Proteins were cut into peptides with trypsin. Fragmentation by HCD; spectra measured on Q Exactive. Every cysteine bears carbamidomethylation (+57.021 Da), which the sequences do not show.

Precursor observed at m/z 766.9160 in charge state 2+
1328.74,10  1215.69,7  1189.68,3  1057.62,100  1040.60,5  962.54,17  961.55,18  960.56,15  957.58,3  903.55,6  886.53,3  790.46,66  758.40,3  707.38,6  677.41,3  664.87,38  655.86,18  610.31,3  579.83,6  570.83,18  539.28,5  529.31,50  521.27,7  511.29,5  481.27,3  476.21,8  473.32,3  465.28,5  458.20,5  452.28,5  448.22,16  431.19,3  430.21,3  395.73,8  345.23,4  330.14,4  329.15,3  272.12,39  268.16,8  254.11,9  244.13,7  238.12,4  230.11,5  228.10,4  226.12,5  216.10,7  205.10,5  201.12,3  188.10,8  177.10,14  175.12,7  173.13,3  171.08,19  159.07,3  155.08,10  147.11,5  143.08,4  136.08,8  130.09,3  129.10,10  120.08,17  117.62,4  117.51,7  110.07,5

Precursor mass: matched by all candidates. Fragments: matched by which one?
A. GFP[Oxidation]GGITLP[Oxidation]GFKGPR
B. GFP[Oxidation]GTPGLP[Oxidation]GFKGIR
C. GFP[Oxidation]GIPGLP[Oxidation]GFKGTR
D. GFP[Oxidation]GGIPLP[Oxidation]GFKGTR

Option B, GFP[Oxidation]GTPGLP[Oxidation]GFKGIR.

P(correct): 0.90
Interpreted peaks:
imm(F) 120.08
internal P[Oxidation]G-CO 143.08
internal PG 155.08
internal GT 159.07
internal P[Oxidation]G 171.08
y1 175.12
a2 177.10
b2 205.10
internal P[Oxidation]GT-H2O 254.11
internal PGL 268.16
internal P[Oxidation]GT 272.12
y3 345.23
y7++ 395.73
a5 448.22
y8++ 452.28
b5-H2O 458.20
y4 473.32
b5 476.21
y10++ 529.31
internal P[Oxidation]GTPGL 539.28
y11-H2O++ 570.83
y11++ 579.83
y13-H2O++ 655.86
y13++ 664.87
y6 677.41
precursor-NH3++ 758.40
y7 790.46
y8 903.55
y9 960.56
y10-NH3 1040.60
y10 1057.62
y12 1215.69
y13 1328.74